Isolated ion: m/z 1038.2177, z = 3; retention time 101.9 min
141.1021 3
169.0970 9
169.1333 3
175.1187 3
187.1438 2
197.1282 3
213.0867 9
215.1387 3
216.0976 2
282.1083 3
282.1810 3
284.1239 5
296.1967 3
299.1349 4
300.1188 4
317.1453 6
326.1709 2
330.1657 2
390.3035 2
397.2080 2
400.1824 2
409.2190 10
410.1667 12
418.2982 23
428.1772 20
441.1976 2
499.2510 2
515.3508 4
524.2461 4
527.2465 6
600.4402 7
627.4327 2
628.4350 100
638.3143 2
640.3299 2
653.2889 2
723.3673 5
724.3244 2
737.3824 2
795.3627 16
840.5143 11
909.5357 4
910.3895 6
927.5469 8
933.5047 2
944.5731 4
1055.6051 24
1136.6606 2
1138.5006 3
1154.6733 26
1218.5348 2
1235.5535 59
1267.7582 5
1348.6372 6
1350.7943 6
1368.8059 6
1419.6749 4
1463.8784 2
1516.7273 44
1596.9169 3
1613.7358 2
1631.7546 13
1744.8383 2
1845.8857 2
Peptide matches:
1. (+304.21)-LPIPDSQVLTIDPALPVEDAAEDYAR, 0.99
Elemental formula: C133[13C]7H223N31[15N]2O46 | Monoisotopic mass: 3111.6301 Da | Explained intensity: 92% | Bonds covered: 22 of 25 | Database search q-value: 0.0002 | Stretches of unproven order: P4-D5, V17-E18, Y24-A25
Marked peaks: 141.1021 = int. PA-CO, 169.0970 = int. PA, 169.1333 = int. PV-CO, 175.1187 = y1, 187.1438 = int. LT-CO, 197.1282 = int. PV, 213.0867 = int. PD, 215.1387 = int. LT, 216.0976 = int. SQ, 282.1083 = int. PDS-H2O, 282.1810 = int. PAL, 284.1239 = int. DPA, 300.1188 = int. PDS, 326.1709 = int. IPD, 330.1657 = int. TID, 390.3035 = a1, 397.2080 = int. IDPA, 409.2190 = y3, 418.2982 = b1, 428.1772 = int. PDSQ, 441.1976 = int. PVED, 515.3508 = b2, 524.2461 = y4, 527.2465 = int. PDSQV, 600.4402 = a3, 628.4350 = b3, 638.3143 = int. PIPDSQ, 640.3299 = int. PDSQVL, 653.2889 = y5, 724.3244 = y6, 795.3627 = y7, 840.5143 = b5, 909.5357 = b6-H2O, 910.3895 = y8, 927.5469 = b6, 1055.6051 = b7, 1136.6606 = b8-H2O, 1138.5006 = y10, 1154.6733 = b8, 1218.5348 = y11-NH3, 1235.5535 = y11, 1267.7582 = b9, 1348.6372 = y12, 1350.7943 = b10-H2O, 1368.8059 = b10, 1419.6749 = y13, 1463.8784 = b11-H2O, 1516.7273 = y14, 1596.9169 = b12, 1613.7358 = y15-H2O, 1631.7546 = y15, 1744.8383 = y16, 1845.8857 = y17

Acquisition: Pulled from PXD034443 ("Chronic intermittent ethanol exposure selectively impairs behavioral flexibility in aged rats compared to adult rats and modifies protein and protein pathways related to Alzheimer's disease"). Sample: Rattus norvegicus. Digested with trypsin. The mass spectrometer was Q Exactive HF.